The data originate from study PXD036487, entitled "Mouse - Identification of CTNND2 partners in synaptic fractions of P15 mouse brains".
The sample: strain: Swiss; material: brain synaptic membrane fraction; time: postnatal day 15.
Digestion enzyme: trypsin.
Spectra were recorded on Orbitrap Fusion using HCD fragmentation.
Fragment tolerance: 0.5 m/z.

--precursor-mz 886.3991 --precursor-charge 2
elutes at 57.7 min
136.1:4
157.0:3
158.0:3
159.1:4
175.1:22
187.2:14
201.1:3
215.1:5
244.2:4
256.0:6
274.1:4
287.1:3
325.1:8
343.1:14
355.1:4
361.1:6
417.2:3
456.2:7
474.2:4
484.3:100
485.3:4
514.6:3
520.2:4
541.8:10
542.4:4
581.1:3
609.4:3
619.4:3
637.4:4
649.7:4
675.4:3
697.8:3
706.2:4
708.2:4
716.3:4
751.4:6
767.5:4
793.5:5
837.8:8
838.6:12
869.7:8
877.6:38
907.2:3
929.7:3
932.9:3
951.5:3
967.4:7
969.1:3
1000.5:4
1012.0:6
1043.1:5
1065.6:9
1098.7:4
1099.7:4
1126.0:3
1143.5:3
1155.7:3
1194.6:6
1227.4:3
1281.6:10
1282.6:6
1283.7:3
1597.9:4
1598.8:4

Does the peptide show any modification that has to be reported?
Yes. On the peptide: acetylation on the N-terminus.

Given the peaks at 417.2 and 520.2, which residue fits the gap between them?
gap=103.0; residue=cysteine (C); residue mass=103.0

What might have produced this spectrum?
[+42.0106]-GSSSLSEDYRQCLER - 99%

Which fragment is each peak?
136.1	imm Y
157.0	y1-H2O
158.0	y1-NH3
159.1	a2
175.1	y1
187.2	b2
256.0	b3-H2O
274.1	b3
287.1	y2-NH3
343.1	b4-H2O
361.1	b4
417.2	y3
456.2	b5-H2O
474.2	b5
484.3	y7(2+)
520.2	y4
541.8	y8(2+)
793.5	y13(2+)
877.6	p-H2O(2+)
967.4	y7
1065.6	y8-NH3
1194.6	y9-NH3
1281.6	y10-NH3
1282.6	y10-NH3 M+1

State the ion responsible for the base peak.
The ion observed at m/z 484.3 is y7(2+). It represents the last 7 residues (YRQCLER), charge 2+.